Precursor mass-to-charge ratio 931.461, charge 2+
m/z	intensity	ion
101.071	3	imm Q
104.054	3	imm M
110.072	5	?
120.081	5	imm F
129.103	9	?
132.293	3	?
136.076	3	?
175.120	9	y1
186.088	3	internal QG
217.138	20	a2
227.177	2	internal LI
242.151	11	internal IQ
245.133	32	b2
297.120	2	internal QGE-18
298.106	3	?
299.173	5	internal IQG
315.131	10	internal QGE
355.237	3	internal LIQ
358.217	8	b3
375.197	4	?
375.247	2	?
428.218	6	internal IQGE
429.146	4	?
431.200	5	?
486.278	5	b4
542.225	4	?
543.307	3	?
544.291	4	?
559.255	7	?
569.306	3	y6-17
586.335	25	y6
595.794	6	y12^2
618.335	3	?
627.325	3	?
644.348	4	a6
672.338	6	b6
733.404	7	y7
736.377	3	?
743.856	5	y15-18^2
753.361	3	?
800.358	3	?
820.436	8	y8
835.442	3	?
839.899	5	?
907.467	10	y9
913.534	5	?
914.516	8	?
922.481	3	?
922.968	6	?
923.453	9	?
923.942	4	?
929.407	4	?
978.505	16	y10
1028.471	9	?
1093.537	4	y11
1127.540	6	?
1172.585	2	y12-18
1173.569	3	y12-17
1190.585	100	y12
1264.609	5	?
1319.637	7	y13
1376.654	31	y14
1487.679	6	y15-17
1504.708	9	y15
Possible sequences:
1) MLIQGEPDASSFPSGGLR - high
PTMs: none
Organism: Nitratidesulfovibrio vulgaris
Precursor neutral mass: 1860.907 Da
Order not shown by the fragments: M1-L2, P13-L17

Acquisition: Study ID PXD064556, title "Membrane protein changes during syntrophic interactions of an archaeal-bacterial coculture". The study's record names Nitratidesulfovibrio vulgaris str. Hildenborough and Methanococcus maripaludis S2. Recorded for this sample: material: whole cells; medium: CCMA medium, anaerobic, 37 °C; time: stationary phase. Enzyme used for proteolysis: trypsin. Instrument: Orbitrap Exploris 480 (fragmentation by HCD).